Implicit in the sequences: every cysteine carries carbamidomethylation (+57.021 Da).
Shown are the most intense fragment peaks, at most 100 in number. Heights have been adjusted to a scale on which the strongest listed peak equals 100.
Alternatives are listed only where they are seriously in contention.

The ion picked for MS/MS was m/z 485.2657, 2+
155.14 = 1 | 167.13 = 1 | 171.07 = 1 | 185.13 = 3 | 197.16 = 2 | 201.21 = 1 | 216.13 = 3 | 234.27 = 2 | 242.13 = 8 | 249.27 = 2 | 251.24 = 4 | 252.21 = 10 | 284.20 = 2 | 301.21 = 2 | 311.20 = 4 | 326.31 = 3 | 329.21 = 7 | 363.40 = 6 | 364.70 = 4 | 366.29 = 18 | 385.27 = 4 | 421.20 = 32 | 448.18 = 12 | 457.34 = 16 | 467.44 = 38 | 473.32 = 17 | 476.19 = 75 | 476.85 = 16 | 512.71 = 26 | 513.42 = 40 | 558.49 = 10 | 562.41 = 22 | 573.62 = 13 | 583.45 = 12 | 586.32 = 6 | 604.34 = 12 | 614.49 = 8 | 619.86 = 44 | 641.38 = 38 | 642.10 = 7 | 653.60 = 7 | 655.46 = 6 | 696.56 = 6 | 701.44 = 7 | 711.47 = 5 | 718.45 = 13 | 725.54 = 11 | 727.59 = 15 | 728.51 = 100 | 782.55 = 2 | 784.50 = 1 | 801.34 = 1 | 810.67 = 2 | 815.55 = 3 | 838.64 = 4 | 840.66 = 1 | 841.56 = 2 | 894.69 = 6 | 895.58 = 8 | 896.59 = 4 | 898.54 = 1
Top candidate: AGISQFNPK[+8.0142] - high
Modified residues: a heavy SILAC label on K9
Formula: C37[13C]6H68N10[15N]2O13
Theoretical neutral mass: 968.5171 Da
Precursor mass error: -0.2 ppm
Bonds covered: 7 of 8
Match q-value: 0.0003
Species: Staphylococcus aureus
Observed mass: 968.517 Da
Order not fixed by the main ion series: A1-G2
Peak assignments: 155.14: y(1); 252.21: y(2); 366.29: y(3); 513.42: y(4); 641.38: y(5); 728.51: y(6); 364.70: y(6) 2+; 841.56: y(7); 421.20: y(7) 2+; 242.13: b(3); 329.21: b(4); 457.34: b(5); 604.34: b(6); 718.45: b(7); 815.55: b(8); 234.27: y(2)-H2O; 711.47: y(6)-NH3; 311.20: b(4)-H2O; 586.32: b(6)-H2O; 701.44: b(7)-NH3; 301.21: a(4); 476.19: precursor-H2O 2+

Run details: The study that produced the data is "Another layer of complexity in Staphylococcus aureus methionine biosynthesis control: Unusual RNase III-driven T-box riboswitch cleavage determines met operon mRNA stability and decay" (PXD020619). The biological material was derived from Staphylococcus aureus subsp. aureus str. Newman. The sample: strain: Newman; material: cells; medium: chemically defined medium without methionine; treatment: methionine addition after methionine deprivation; dose: 10 mM methionine. Protein digestion was performed with trypsin. Low-resolution MS/MS; allow 0.5 m/z on fragment masses.